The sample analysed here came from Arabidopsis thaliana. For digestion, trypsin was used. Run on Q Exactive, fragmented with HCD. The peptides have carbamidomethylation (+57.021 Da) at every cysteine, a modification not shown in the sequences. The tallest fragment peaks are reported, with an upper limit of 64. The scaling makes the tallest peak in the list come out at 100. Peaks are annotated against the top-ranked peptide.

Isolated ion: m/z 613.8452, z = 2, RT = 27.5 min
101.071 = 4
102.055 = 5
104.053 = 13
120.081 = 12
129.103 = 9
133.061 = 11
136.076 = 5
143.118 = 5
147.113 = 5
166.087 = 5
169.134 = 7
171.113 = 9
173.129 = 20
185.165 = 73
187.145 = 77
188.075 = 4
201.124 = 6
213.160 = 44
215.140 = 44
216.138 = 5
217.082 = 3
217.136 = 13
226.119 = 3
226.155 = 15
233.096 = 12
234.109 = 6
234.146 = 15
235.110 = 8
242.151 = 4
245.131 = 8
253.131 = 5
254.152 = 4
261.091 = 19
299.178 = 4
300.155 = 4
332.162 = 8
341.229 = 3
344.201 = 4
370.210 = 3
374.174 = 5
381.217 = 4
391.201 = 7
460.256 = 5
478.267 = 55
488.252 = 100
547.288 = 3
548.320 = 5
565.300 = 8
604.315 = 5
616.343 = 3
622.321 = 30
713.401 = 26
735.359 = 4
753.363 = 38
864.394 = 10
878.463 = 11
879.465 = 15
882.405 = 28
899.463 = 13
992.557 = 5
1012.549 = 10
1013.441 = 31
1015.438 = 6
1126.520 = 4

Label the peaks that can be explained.
ion	m/z
y1 +F	166.087
y3 +PQ	391.201
y4 +P	488.252
y5 +K	616.343
y6 +P	713.401
y8 +GE	899.463
y9 +L	1012.549
b2 +TL	215.140
y3-17	374.174
a2	187.145
internal LGE	300.155
internal PKPPQ	548.320
immonium Q	101.071
immonium E	102.055
immonium F	120.081

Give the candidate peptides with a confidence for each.
TLLGEPKPPQF
Confidence: 99%
Also possible: -

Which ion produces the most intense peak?
The ion observed at m/z 488.252 is y4. It represents the last 4 residues (PPQF), charge 1+.

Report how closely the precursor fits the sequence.
Calculated m/z 613.8426 implies an error of +4.2 ppm.

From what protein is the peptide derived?
NADH dehydrogenase [ubiquinone] flavoprotein 2, mitochondrial (At4g02580, O22769), residues 239 to 249; the same sequence is also encoded elsewhere (other genes: 2).